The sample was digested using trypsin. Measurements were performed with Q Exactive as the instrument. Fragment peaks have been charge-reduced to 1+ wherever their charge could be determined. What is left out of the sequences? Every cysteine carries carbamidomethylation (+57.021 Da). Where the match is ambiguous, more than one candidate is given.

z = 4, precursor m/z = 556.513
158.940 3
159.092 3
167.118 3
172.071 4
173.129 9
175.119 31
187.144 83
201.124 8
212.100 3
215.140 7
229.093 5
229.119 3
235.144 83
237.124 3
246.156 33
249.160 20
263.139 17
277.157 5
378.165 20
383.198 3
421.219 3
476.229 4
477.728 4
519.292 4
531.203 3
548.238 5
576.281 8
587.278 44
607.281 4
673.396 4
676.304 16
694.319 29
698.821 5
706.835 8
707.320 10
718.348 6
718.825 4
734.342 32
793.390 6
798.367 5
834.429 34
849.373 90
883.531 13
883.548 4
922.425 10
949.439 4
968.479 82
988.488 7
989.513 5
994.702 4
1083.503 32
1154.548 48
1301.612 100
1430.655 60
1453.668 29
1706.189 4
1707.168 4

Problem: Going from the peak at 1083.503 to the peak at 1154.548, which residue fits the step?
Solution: The peaks are 71.045 apart, matching alanine (A) with residue mass 71.037.

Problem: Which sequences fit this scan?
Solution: TYRN[Deamidated]ASVEFADAHDRWQR (95%)

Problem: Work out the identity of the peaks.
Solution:
y10 1301.612
y7 968.479
y11 1430.655
y9 1154.548
y8 1083.503
y1 175.119
b6 694.319
b6-H2O 676.304
b8 922.425
y11-NH3(2+) 707.320
internal-VE-CO 201.124
b7 793.390
b5 607.281
y7-NH3(2+) 476.229
immonium W 159.092
b3 421.219
internal-VE 229.119
a2 237.124

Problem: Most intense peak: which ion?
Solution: The signal at m/z 1301.612 is annotated y10: the last 10 residues (FADAHDRWQR), charge 1+.

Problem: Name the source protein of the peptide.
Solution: Acetyl-CoA carboxylase (pod-2, H2L0M0), residues 2033 to 2050.